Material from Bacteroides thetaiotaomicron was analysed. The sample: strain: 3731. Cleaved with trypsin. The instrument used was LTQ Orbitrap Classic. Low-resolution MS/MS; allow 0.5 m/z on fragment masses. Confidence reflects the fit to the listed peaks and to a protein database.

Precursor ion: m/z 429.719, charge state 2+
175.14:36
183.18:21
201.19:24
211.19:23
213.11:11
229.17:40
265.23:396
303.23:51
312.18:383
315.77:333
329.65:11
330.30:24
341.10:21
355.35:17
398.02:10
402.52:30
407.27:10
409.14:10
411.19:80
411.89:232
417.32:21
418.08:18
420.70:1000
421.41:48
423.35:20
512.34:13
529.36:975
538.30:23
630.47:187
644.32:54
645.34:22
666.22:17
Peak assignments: 175.14 y1 | 201.19 a2 | 211.19 b2-H2O | 229.17 b2 | 265.23 y4^2 | 303.23 y2 | 312.18 b3-H2O | 315.77 y5^2 | 330.30 b3 | 420.70 precursor-H2O^2 | 529.36 y4 | 538.30 b5-H2O | 630.47 y5
Suggested sequence: EVTPEQR - 90%
Mods: none; Explained intensity: 84%; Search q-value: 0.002; Observed mass: 857.423 Da